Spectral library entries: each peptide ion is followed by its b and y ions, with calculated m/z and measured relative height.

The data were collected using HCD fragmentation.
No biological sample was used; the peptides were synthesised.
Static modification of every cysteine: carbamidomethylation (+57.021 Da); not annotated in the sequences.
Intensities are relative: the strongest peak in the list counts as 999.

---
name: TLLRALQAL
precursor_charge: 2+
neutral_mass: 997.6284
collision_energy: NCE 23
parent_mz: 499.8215
peaks:
  132.10: 290  # y1
  203.14: 599  # y2
  215.14: 320  # b2
  328.22: 30  # b3
  331.20: 120  # y3
  334.73: 20  # b6^2
  398.76: 480  # b7^2
  434.27: 470  # b8^2
  444.28: 20  # y4
  449.30: 20  # y8^2
  484.32: 70  # b4
  515.32: 10  # y5
  555.36: 70  # b5
  668.45: 400  # b6
  671.42: 110  # y6
  784.50: 599  # y7
  796.50: 999  # b7
  867.54: 529  # b8
  897.59: 10  # y8

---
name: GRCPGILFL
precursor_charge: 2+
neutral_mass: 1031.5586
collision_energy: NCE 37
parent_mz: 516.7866
peaks:
  132.10: 220  # y1
  214.13: 60  # b2
  264.62: 50  # b5^2
  279.17: 440  # y2
  321.16: 120  # b6^2
  374.16: 120  # b3
  528.23: 250  # b5
  641.32: 999  # b6
  754.40: 869  # b7
  901.47: 90  # b8

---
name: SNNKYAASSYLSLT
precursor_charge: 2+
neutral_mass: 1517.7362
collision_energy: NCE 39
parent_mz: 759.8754
peaks:
  120.07: 308  # y1
  202.08: 999  # b2
  233.15: 592  # y2
  316.13: 432  # b3
  320.18: 37  # y3
  375.18: 210  # b7^2
  418.70: 49  # b8^2
  444.22: 679  # b4
  607.28: 789  # b5
  678.32: 679  # b6
  749.36: 469  # b7
  836.39: 185  # b8
  923.42: 432  # b9
  1086.49: 197  # b10

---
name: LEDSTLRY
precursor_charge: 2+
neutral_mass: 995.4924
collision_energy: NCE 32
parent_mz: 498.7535
peaks:
  182.08: 40  # y1
  243.13: 200  # b2
  338.18: 40  # y2
  358.16: 40  # b3
  451.27: 60  # y3
  552.31: 90  # y4
  639.35: 380  # y5
  754.37: 999  # y6
  883.42: 450  # y7

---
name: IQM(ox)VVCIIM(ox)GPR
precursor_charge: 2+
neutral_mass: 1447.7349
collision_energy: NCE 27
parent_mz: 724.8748
peaks:
  175.12: 20  # y1
  242.15: 709  # b2
  272.17: 40  # y2
  329.19: 240  # y3
  389.19: 599  # b3
  431.72: 10  # y7^2
  476.23: 190  # y4
  481.25: 30  # y8^2
  488.25: 350  # b4
  587.32: 150  # b5
  589.31: 290  # y5
  604.30: 170  # y10^2
  668.33: 170  # y11^2
  702.40: 220  # y6
  747.35: 50  # b6
  860.44: 50  # b7
  862.43: 999  # y7
  961.50: 959  # y8
  973.52: 30  # b8
  1060.56: 490  # y9
  1120.56: 20  # b9
  1207.60: 619  # y10

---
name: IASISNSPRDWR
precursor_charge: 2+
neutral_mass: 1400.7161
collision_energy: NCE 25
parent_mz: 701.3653
peaks:
  175.12: 30  # y1
  361.20: 999  # y2
  609.30: 10  # y10^2
  673.35: 10  # b7
  1041.53: 779  # b10
  1227.61: 10  # b11

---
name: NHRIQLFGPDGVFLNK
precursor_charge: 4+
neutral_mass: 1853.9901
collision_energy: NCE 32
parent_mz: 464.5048
peaks:
  147.11: 190  # y1
  252.11: 110  # b2
  261.16: 949  # y2
  310.69: 10  # y5^2
  325.18: 330  # b5^2
  339.20: 30  # y6^2
  374.24: 410  # y3
  381.72: 260  # b6^2
  408.21: 60  # b3
  455.26: 170  # b7^2
  483.77: 959  # b8^2
  521.31: 999  # y4
  532.29: 20  # b9^2
  547.29: 20  # y10^2
  589.81: 250  # b10^2
  618.32: 350  # b11^2
  620.38: 30  # y5
  649.35: 150  # b5
  667.85: 10  # b12^2
  677.40: 60  # y6
  762.44: 170  # b6
  792.43: 30  # y7
  909.51: 200  # b7
  966.53: 210  # b8
  1235.63: 30  # b11

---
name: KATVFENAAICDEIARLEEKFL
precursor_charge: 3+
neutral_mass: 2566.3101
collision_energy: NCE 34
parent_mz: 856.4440
peaks:
  132.10: 75  # y1
  200.14: 400  # b2
  279.17: 999  # y2
  301.19: 275  # b3
  338.69: 25  # b6^2
  395.71: 150  # b7^2
  400.26: 425  # b4
  407.27: 300  # y3
  431.23: 225  # b8^2
  466.75: 100  # b9^2
  536.31: 150  # y4
  547.32: 175  # b5
  624.35: 75  # y10^2
  665.35: 50  # y5
  676.37: 200  # b6
  761.88: 75  # y12^2
  778.43: 25  # y6
  790.41: 275  # b7
  818.42: 50  # y13^2
  853.94: 75  # y14^2
  861.45: 375  # b8
  889.46: 75  # y15^2
  895.45: 100  # b16^2
  932.48: 650  # b9
  934.54: 125  # y7
  946.48: 100  # y16^2
  951.99: 75  # b17^2
  1005.57: 175  # y8
  1011.00: 125  # y17^2
  1016.51: 175  # b18^2
  1045.57: 275  # b10
  1081.03: 275  # b19^2
  1084.54: 375  # y18^2
  1118.66: 100  # y9
  1134.07: 50  # y19^2
  1145.08: 275  # b20^2
  1184.60: 75  # y20^2
  1220.11: 50  # y21^2
  1247.70: 75  # y10
  1320.63: 25  # b12
  1362.73: 75  # y11
  1522.76: 75  # y12

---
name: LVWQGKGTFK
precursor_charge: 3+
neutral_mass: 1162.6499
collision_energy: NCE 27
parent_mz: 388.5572
peaks:
  147.11: 80  # y1
  213.16: 140  # b2
  294.18: 40  # y2
  319.19: 10  # y6^2
  383.22: 60  # y7^2
  395.23: 10  # y3
  452.25: 100  # y4
  476.26: 999  # y8^2
  509.28: 10  # b9^2
  525.79: 470  # y9^2
  580.35: 30  # y5
  637.37: 559  # y6
  765.43: 330  # y7
  951.50: 40  # y8

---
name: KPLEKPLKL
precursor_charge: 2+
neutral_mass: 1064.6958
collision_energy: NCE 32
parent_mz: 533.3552
peaks:
  132.10: 60  # y1
  226.15: 100  # b2
  260.20: 270  # y2
  339.24: 300  # b3
  403.76: 270  # b7^2
  467.81: 619  # b8^2
  468.28: 380  # b4
  469.31: 619  # y8^2
  470.33: 350  # y4
  596.38: 250  # b5
  598.43: 180  # y5
  806.51: 589  # b7
  840.56: 330  # y7
  937.61: 999  # y8

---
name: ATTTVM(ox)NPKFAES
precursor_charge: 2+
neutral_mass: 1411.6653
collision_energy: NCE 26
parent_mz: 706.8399
peaks:
  106.05: 100  # y1
  173.09: 210  # b2
  235.09: 260  # y2
  274.14: 50  # b3
  306.13: 100  # y3
  375.19: 130  # b4
  453.20: 90  # y4
  470.22: 40  # y8^2
  474.26: 100  # b5
  480.74: 30  # b9^2
  519.75: 110  # y9^2
  554.28: 80  # b10^2
  570.27: 100  # y10^2
  581.29: 170  # y5
  589.80: 150  # b11^2
  620.80: 300  # y11^2
  621.29: 250  # b6
  654.32: 370  # b12^2
  671.32: 150  # y12^2
  678.35: 709  # y6
  735.33: 130  # b7
  792.39: 380  # y7
  939.42: 999  # y8
  960.48: 80  # b9
  1038.49: 390  # y9
  1107.55: 130  # b10
  1139.54: 300  # y10
  1178.59: 300  # b11
  1240.59: 180  # y11
  1307.63: 30  # b12

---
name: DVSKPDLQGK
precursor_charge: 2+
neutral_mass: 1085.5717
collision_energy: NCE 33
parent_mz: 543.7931
peaks:
  147.11: 50  # y1
  204.13: 190  # y2
  215.10: 190  # b2
  302.13: 40  # b3
  329.18: 30  # y6^2
  332.19: 70  # y3
  393.23: 50  # y7^2
  430.23: 10  # b4
  436.75: 110  # y8^2
  445.28: 150  # y4
  486.28: 60  # y9^2
  560.30: 40  # y5
  642.31: 50  # b6
  657.36: 999  # y6
  755.39: 30  # b7
  785.45: 90  # y7
  872.48: 310  # y8
  883.45: 20  # b8

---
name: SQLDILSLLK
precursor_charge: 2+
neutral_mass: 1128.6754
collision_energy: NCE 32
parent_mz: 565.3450
peaks:
  147.11: 70  # y1
  216.10: 999  # b2
  260.20: 90  # y2
  329.18: 70  # b3
  373.28: 70  # y3
  444.21: 50  # b4
  460.31: 190  # y4
  573.40: 180  # y5
  686.48: 140  # y6
  801.51: 340  # y7
  914.59: 529  # y8

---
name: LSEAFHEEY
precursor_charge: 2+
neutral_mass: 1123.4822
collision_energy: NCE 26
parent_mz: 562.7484
peaks:
  182.08: 300  # y1
  201.12: 450  # b2
  311.12: 20  # y2
  330.17: 60  # b3
  401.20: 50  # b4
  407.69: 20  # b7^2
  440.17: 20  # y3
  462.69: 20  # y7^2
  472.21: 70  # b8^2
  506.21: 40  # y8^2
  577.23: 230  # y4
  685.33: 30  # b6
  724.29: 210  # y5
  795.33: 390  # y6
  814.37: 50  # b7
  924.37: 739  # y7
  943.42: 230  # b8
  1011.41: 999  # y8